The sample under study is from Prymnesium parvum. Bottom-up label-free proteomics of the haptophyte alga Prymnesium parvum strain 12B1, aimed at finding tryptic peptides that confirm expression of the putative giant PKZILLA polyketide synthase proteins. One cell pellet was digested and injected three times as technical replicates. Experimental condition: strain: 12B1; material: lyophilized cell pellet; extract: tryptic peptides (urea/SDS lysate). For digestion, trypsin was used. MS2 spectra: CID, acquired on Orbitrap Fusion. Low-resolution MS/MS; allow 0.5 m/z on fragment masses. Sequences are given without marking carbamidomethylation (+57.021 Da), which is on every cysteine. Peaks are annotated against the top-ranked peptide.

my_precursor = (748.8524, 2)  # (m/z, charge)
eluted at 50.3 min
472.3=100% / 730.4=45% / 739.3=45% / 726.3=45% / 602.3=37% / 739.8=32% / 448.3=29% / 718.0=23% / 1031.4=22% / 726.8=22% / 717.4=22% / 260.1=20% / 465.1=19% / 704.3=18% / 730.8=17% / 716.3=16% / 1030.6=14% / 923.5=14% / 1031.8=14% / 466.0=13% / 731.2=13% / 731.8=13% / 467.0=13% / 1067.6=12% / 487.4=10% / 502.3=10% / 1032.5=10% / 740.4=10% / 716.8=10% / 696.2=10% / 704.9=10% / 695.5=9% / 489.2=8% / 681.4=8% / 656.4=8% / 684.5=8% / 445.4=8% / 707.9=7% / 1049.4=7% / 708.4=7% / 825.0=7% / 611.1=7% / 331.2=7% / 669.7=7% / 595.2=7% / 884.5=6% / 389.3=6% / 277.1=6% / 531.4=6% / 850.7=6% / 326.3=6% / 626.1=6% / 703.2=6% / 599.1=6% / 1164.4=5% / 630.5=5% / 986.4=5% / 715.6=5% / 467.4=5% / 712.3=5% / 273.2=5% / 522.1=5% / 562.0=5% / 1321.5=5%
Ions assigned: b3 260.1, y2-NH3 277.1, b4 389.3, y4 448.3, y5 595.2, y12^2+ 669.7, y6 708.4, precursor-H2O^2+ 739.8, b9-H2O 884.5, y8 923.5, b10-H2O 1031.4, b10 1049.4, y12-NH3 1321.5
Best match: TGTEGQSQLFGPM[Oxidation]K, 99%
Theoretical neutral mass: 1495.6977 Da | Mass error: -5.0 ppm | Matched intensity: 19% | Bond coverage: 7 of 13